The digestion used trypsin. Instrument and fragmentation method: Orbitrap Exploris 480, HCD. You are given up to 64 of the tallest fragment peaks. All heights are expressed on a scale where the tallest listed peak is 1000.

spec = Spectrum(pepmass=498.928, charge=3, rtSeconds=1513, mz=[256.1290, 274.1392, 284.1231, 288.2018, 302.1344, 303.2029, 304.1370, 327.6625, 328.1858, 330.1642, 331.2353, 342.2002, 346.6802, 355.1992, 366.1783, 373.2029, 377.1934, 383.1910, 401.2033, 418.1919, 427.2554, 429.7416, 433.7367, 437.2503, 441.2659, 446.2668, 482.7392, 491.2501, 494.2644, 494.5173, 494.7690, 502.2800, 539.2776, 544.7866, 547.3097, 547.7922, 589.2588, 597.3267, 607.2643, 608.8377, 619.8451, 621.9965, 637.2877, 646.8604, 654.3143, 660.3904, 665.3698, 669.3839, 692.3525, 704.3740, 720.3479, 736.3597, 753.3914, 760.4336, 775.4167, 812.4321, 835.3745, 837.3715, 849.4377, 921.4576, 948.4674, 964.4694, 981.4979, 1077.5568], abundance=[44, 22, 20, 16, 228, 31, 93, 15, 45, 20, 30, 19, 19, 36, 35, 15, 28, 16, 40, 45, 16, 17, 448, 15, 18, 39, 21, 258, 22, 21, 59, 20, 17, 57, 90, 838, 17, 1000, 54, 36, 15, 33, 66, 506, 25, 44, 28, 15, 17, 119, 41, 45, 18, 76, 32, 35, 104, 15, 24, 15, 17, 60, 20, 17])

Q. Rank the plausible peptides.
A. SDVVIDLVC[Carbamidomethyl]YRR
Est. probability: 0.99

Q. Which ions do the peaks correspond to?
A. a3 = 274.14, b3-H2O = 284.12, b3 = 302.13, y4 2+ = 327.66, internal VID = 328.19, internal IDL = 342.20, y5 2+ = 377.19, b4-H2O = 383.19, b4 = 401.20, internal DVVI = 427.26, y6 2+ = 433.74, y7-NH3 2+ = 482.74, y7 2+ = 491.25, y8-NH3 2+ = 539.28, y8 2+ = 547.79, y9 2+ = 597.33, y4-NH3 = 637.29, y10 2+ = 646.86, y4 = 654.31, y11 2+ = 704.37, y5-NH3 = 736.36, y6-NH3 = 849.44, y7-NH3 = 964.47, y7 = 981.50, y8-NH3 = 1077.56

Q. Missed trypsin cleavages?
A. 1 missed, following R11.

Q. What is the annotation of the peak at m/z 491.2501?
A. m/z 491.2501 is labelled y7 2+, which refers to the last 7 residues (DLVCYRR), charge 2+.

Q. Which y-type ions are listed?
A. y4, y5, y6, y7, y8, y9, y10 and y11.

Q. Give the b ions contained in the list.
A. b3 and b4.